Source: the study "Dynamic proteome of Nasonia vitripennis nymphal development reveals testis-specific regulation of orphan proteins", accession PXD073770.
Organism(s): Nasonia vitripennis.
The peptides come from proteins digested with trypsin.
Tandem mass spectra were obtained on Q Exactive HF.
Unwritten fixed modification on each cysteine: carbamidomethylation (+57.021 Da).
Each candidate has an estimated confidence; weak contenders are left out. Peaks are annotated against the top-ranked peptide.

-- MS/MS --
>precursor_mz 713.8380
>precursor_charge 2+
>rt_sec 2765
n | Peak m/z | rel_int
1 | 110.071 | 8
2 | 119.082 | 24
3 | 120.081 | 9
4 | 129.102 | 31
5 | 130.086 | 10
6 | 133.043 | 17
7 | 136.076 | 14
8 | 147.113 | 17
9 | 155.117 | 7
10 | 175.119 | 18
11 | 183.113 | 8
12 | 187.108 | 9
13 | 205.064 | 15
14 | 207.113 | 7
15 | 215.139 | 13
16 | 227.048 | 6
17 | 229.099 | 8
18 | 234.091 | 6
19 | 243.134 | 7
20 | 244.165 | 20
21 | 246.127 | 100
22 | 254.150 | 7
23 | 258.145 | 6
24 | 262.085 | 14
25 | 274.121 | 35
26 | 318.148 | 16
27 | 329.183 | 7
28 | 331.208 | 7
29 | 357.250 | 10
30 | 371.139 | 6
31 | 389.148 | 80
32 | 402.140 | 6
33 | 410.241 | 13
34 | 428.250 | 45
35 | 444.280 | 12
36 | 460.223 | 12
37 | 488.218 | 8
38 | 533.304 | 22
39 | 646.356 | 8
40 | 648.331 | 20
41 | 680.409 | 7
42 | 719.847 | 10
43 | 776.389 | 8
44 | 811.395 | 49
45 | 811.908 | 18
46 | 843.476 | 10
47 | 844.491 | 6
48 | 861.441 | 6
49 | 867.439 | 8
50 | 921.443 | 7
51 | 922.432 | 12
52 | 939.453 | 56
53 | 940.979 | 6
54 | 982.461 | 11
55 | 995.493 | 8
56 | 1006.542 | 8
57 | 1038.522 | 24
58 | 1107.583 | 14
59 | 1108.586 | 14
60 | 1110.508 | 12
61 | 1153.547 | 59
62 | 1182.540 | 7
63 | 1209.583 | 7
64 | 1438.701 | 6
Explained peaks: a1 at 133.043; imm(Y) at 136.076; y1 at 175.119; a2 at 246.127; int(TGV) at 258.145; b2 at 274.121; y3 at 331.208; b3-18 at 371.139; b3 at 389.148; a4 at 460.223; b4 at 488.218; y5 at 533.304; y6 at 648.331; y7 at 811.395; y8-18 at 921.443; y8-17 at 922.432; y8 at 939.453; y9 at 1038.522; y10 at 1153.547
Candidate: CLDVQYDTTGVR, almost certain
Theoretical neutral mass: 1425.6558 Da | Error: +3.9 ppm | Matched intensity: 52% | Bonds covered: 8 of 11 | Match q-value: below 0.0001